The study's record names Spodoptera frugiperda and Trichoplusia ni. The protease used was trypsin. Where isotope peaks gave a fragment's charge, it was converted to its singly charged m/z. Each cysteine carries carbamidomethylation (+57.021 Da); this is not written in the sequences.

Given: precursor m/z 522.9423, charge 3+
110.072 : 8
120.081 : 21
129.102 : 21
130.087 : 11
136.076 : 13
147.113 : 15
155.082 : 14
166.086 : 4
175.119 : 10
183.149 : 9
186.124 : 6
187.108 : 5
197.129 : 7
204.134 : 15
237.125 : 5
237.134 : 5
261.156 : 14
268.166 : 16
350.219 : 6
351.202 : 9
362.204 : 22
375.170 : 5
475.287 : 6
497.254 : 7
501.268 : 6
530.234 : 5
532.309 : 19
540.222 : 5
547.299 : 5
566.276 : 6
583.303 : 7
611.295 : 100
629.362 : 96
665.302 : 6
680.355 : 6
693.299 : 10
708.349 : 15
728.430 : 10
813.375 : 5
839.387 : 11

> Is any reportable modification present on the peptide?
Yes, as follows: oxidation on M4.

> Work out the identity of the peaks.
110.072,imm. H
129.102,y1-H2O
130.087,y1-NH3
147.113,y1
155.082,int(PG)
186.124,y2-H2O
187.108,y2-NH3
197.129,int(VP)
204.134,y2
237.134,b2
261.156,y3
268.166,int(PGL)
350.219,b3
362.204,y4
375.170,int(LM[+15.9949]N)
475.287,y5
497.254,b4
532.309,y6
547.299,b5-CH4SO
583.303,a5
611.295,b5
629.362,y7
680.355,a6
708.349,b6
728.430,y8
839.387,b7

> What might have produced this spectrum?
{"VHLM[+15.9949]NPMVPGLTGGK": "very high"}

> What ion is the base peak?
The peak at m/z 611.295 is the ion b5, which here means the first 5 residues (VHLMN), charge 1+.